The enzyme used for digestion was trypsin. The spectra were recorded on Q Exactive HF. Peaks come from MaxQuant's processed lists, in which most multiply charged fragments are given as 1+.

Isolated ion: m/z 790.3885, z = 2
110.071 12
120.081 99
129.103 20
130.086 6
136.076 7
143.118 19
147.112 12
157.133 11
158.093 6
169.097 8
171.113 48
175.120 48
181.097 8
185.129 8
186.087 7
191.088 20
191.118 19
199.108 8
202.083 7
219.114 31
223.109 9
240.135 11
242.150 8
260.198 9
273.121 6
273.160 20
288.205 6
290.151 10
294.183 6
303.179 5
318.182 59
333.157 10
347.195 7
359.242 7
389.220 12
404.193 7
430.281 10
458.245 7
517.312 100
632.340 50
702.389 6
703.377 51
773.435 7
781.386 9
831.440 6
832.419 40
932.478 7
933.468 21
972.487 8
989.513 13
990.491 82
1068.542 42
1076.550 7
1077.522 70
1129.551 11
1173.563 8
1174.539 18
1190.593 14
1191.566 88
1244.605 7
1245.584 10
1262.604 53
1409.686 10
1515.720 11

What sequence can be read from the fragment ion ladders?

The neutral mass calculated from the precursor m/z 790.3885 and charge 2+ is 1578.762 Da.

Reading the y ions from the C-terminus, with water plus a proton (19.018) as the start:
y1 175.120: +156.102 = R
y2 288.205: +113.085 = L/I
y3 359.242: +71.037 = A
y4 430.281: +71.039 = A
y5 517.312: +87.031 = S
y6 632.340: +115.028 = perhaps D
y7 703.377: +71.037 = A
y8 832.419: +129.042 = E
y9 933.468: +101.049 = T
y10 990.491: +57.023 = G
y11 1077.522: +87.031 = S
y12 1191.566: +114.044 = N
y13 1262.604: +71.038 = A
Delta (MH+ - last y): 317.17 = an unresolved gap

Take a proton (1.007) as the start and read the b series from the N-terminus:
b2 171.113: +170.106 = possibly A + V, or G + L/I (order not shown)
b3 318.182: +147.069 = F
b4 389.220: +71.038 = A

Partial sequence: [gap 170.106]FANSGTEA[gap 115.028]SAALR. Leu and Ile weigh the same, so both are written L.

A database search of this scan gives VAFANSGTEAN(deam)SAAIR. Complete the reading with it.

170.106 = VA (calculated 170.106)
115.028 = N(deam) (calculated 115.027)
Total: 1578.764 Da calculated, 1578.762 Da from the precursor.

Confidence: secure
Interpreted peaks:
- immonium F, 120.081
- a2+, 143.118
- int AI-CO, 157.133
- y1-NH3+, 158.093
- b2+, 171.113
- y1+, 175.120
- int AI, 185.129
- int AN, 186.087
- int AF-CO, 191.118
- int NS, 202.083
- int AF, 219.114
- int ANS, 273.121
- y2+, 288.205
- int AFA, 290.151
- b3+, 318.182
- int FAN, 333.157
- y3+, 359.242
- b4+, 389.220
- int AFAN, 404.193
- y4+, 430.281
- y5+, 517.312
- y6+, 632.340
- y7+, 703.377
- p-H2O++, 781.386
- y8+, 832.419
- y9+, 933.468
- y10-H2O+, 972.487
- y10+, 990.491
- y11+, 1077.522
- y12-H2O+, 1173.563
- y12-NH3+, 1174.539
- y12+, 1191.566
- y13-NH3+, 1245.584
- y13+, 1262.604